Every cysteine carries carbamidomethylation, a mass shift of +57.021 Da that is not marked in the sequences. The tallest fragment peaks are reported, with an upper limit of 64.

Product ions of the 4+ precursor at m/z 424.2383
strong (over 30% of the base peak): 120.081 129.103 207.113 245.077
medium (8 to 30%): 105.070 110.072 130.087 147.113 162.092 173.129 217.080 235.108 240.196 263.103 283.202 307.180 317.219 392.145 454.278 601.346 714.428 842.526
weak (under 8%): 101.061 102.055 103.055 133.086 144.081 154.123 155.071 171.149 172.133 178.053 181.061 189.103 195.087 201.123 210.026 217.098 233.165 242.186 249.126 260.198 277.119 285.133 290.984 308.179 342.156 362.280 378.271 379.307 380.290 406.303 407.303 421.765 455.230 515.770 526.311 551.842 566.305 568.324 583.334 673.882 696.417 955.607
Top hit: ISFDEFIKIFHGLK, 99%
Elemental formula: C83H124N18O20
Precursor error: +0.1 ppm
Backbone bonds with an ion: 11 of 13
From protein: Plastin-2 (LCP1, P13796)
Residues: 69-82
Organism: Homo sapiens
Fragment ions:
* 102.055 = Imm-E
* 110.072 = Imm-H
* 120.081 = Imm-F
* 129.103 = y1-H2O
* 130.087 = y1-NH3
* 147.113 = y1
* 173.129 = a2
* 201.123 = b2
* 242.186 = y2-H2O
* 260.198 = y2
* 317.219 = y3
* 342.156 = internal-FHG
* 392.145 = internal-FDE
* 421.765 = y7 2+
* 454.278 = y4
* 526.311 = internal-KIFH
* 551.842 = y9 2+
* 601.346 = y5
* 673.882 = y11 2+
* 714.428 = y6
* 842.526 = y7
* 955.607 = y8

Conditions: Sample: Homo sapiens. Experimental condition: material: peripheral blood mononuclear cells; treatment: inflammatory stimulation; extract: cytoplasmic protein fraction; method: Q Exactive, shotgun LC-MS/MS. Peptides were produced with trypsin as the protease. Fragmented using HCD.